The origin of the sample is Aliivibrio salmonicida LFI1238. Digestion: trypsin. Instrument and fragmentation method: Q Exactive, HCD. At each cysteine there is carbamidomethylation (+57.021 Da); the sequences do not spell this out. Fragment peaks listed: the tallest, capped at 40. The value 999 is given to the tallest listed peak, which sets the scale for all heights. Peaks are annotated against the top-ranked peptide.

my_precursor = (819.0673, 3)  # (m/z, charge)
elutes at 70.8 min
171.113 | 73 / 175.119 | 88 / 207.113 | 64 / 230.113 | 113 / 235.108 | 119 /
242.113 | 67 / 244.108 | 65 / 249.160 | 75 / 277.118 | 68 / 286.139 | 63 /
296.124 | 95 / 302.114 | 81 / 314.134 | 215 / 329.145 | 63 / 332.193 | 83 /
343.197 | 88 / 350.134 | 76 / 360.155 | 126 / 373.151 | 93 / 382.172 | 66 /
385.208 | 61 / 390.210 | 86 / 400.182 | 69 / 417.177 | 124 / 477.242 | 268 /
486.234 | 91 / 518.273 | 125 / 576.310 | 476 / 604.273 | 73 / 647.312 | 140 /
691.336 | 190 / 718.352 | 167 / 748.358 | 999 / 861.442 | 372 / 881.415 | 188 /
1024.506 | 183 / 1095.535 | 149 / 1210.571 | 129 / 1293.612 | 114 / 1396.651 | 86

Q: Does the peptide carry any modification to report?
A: Negative.

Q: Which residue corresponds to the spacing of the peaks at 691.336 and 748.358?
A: Delta = 57.022; match: glycine (G) (residue mass 57.021).

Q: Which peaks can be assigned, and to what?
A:
y1	175.119
y3	390.210
y4	477.242
y5	576.310
y6	691.336
y7	748.358
y8	861.442
y9	1024.506
y10	1095.535
y11	1210.571
y12	1396.651
b6	604.273
b3-H2O	242.113
b4-H2O	329.145
b5-H2O	400.182
internal AY-CO	207.113
internal TQ	230.113
internal AY	235.108
internal LGD	286.139
internal WD	302.114
internal LTQ	343.197
internal DAY	350.134
internal WDA	373.151
internal LGDV	385.208

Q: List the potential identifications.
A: ASTSAWLTQLWDAYLGDVSTNR
Assignment confidence: very strong, 99%
Likely co-fragmented peptide: LGWEFGPFDIPTDVYAEWNAK (3+), giving b2 171.113, y3 332.193, b4 486.234, y4 518.273, y5 647.312, y6 718.352, y7 881.415, y11 1293.612